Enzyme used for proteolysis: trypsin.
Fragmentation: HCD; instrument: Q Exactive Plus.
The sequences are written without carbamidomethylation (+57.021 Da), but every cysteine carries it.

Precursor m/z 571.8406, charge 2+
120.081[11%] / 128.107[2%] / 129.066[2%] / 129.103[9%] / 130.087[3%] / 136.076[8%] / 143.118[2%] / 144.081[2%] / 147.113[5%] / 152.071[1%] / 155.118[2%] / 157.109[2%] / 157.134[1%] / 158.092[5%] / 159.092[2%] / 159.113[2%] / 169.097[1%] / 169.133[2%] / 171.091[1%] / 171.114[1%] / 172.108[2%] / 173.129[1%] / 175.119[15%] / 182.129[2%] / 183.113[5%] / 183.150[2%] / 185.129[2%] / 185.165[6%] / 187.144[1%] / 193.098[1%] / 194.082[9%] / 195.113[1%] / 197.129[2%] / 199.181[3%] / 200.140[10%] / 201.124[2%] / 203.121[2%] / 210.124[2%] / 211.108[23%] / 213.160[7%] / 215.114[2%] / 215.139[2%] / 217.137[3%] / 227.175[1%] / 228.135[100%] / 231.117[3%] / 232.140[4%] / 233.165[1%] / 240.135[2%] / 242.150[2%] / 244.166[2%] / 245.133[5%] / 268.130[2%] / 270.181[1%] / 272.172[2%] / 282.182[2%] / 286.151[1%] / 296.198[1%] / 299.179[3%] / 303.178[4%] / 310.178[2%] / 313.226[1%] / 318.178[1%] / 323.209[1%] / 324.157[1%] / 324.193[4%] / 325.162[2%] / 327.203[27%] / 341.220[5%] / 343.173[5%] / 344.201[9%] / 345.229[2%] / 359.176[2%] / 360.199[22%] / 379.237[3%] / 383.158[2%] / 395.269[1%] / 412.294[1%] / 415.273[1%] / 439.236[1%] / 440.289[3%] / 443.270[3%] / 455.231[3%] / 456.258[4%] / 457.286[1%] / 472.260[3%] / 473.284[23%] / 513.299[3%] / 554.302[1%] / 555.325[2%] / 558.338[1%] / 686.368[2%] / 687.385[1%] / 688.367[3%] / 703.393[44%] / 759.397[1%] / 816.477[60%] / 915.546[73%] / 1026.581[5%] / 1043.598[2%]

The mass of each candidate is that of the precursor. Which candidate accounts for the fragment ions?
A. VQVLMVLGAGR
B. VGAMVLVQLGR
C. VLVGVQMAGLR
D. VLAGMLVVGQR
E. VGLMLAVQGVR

VQVLMVLGAGR, candidate A.

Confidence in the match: confident
Ions assigned:
- 175.119: y1
- 232.140: y2
- 303.178: y3
- 360.199: y4
- 473.284: y5
- 703.393: y7
- 816.477: y8
- 915.546: y9
- 1043.598: y10
- 228.135: b2
- 327.203: b3
- 440.289: b4
- 157.109: y1-H2O
- 158.092: y1-NH3
- 215.114: y2-NH3
- 286.151: y3-NH3
- 343.173: y4-NH3
- 456.258: y5-NH3
- 555.325: y6-NH3
- 686.368: y7-NH3
- 1026.581: y10-NH3
- 210.124: b2-H2O
- 211.108: b2-NH3
- 310.178: b3-NH3
- 554.302: b5-NH3
- 200.140: a2
- 412.294: a4
- 129.066: internal GA
- 143.118: internal LG-CO
- 171.114: internal LG
- 185.165: internal VL-CO
- 203.121: internal MV-CO
- 213.160: internal VL
- 217.137: internal LM-CO
- 231.117: internal MV
- 242.150: internal LGA
- 245.133: internal LM
- 270.181: internal VLG
- 341.220: internal QVL
- 344.201: internal VLM
- 443.270: internal VLMV
- 457.286: internal LMVL
- 472.260: internal QVLM